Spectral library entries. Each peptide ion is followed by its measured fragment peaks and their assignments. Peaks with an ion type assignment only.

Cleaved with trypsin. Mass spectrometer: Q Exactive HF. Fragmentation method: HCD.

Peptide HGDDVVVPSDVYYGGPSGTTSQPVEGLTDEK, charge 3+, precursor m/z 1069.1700
(258.146, 6) (y2-H2O)
(276.156, 11) (y2)
(282.109, 4) (int. PSD-H2O)
(299.137, 3) (int. GGPS)
(300.120, 11) (int. PSD)
(383.193, 3) (int. PVEG)
(391.183, 7) (y3)
(399.189, 8) (int. VPSD)
(425.142, 8) (b4)
(492.232, 17) (y4)
(496.216, 5) (a5)
(506.201, 3) (b5-H2O)
(524.211, 16) (b5)
(562.253, 6) (int. PSDVY)
(595.285, 7) (a6)
(605.267, 3) (b6-H2O)
(605.320, 3) (y5)
(623.280, 42) (b6)
(662.338, 23) (y6)
(694.353, 16) (a7)
(704.337, 5) (b7-H2O)
(722.348, 100) (b7)
(725.312, 4) (int. PSDVYY)
(773.367, 4) (y7-H2O)
(791.380, 18) (y7)
(823.403, 6) (y16++)
(823.903, 7) (y16++ isotope)
(969.492, 5) (y9-H2O)
(987.501, 67) (y9)
(1021.460, 13) (b10)
(1098.533, 8) (y10-NH3)
(1115.562, 4) (y10)
(1120.530, 17) (b11)
(1202.594, 12) (y11)
(1283.592, 13) (b12)
(1303.641, 10) (y12)
(1404.691, 4) (y13)
(1446.657, 8) (b13)
(1447.660, 9) (b13 isotope)
(1461.716, 6) (y14)
(1462.714, 6) (y14 isotope)
(1503.682, 4) (b14)
(1504.681, 6) (b14 isotope)
(1560.697, 9) (b15)
(1561.701, 10) (b15 isotope)
(1645.795, 7) (y16)
(1646.797, 8) (y16 isotope)
(1759.842, 8) (y18)
(1760.845, 11) (y18 isotope)
(1922.902, 3) (y19)
(1923.902, 4) (y19 isotope)
Posterior probability: 0.99

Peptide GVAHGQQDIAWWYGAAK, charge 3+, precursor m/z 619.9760
(129.103, 53) (a2)
(130.087, 12) (y1-NH3)
(136.076, 23) (imm(Y))
(147.113, 20) (y1)
(157.097, 9) (b2)
(159.092, 100) (imm(W))
(200.140, 10) (a3)
(201.124, 25) (y2-NH3)
(209.104, 10) (int. AH)
(218.151, 17) (y2)
(228.135, 7) (b3)
(229.119, 7) (int. DI)
(230.130, 9) (int. AW-CO)
(244.094, 9) (int. QD)
(258.124, 16) (int. AW)
(289.188, 10) (y3)
(292.130, 15) (int. YGA)
(337.200, 9) (a4)
(339.670, 8) (b7++)
(345.172, 8) (int. WW-CO)
(346.209, 43) (y4)
(365.194, 13) (b4)
(373.168, 7) (int. WW)
(388.671, 9) (b8-NH3++)
(397.184, 21) (b8++)
(407.173, 8) (int. WYG)
(422.214, 7) (b5)
(478.209, 8) (int. WYGA)
(509.273, 66) (y5)
(550.275, 18) (b6)
(678.332, 15) (b7)
(695.353, 73) (y6)
(776.334, 10) (b8-NH3)
(793.360, 100) (b8)
(878.446, 9) (a9)
(881.432, 51) (y7)
(906.444, 23) (b9)
(952.470, 46) (y8)
(977.481, 34) (b10)
(1163.562, 8) (b11)
Posterior probability: 0.99